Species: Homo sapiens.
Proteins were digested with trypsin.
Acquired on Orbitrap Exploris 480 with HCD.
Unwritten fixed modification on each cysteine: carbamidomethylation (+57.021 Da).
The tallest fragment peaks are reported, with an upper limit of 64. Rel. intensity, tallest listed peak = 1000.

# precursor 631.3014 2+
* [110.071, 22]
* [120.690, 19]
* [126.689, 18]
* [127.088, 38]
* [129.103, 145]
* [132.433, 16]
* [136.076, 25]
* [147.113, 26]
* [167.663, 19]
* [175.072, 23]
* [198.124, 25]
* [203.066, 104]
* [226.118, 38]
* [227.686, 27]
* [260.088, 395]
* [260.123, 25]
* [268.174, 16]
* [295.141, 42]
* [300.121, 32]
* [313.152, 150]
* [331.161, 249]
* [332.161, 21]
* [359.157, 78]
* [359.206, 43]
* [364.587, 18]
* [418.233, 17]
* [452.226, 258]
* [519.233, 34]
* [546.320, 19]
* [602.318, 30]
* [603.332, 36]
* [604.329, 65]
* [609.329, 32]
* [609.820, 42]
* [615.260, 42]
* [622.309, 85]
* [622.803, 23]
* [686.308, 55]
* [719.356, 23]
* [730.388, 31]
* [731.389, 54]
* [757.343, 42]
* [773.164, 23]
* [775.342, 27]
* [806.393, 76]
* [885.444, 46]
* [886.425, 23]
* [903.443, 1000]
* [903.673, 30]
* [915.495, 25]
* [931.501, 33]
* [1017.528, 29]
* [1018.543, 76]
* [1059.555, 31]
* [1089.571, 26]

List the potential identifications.
SDGVPSDSVEAAK
Certainty: 99%

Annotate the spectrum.
903.443 [y9], 260.088 [b3], 452.226 [y9^2], 331.161 [a4], 129.103 [y1-H2O], 203.066 [b2], 359.157 [b4], 806.393 [y8], 604.329 [y6], 615.260 [int. PSDSVE], 300.121 [int. PSD], 147.113 [y1], 886.425 [y9-NH3], 719.356 [y7], 175.072 [a2], 418.233 [y4]

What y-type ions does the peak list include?
y1, y4, y6, y7, y8 and y9.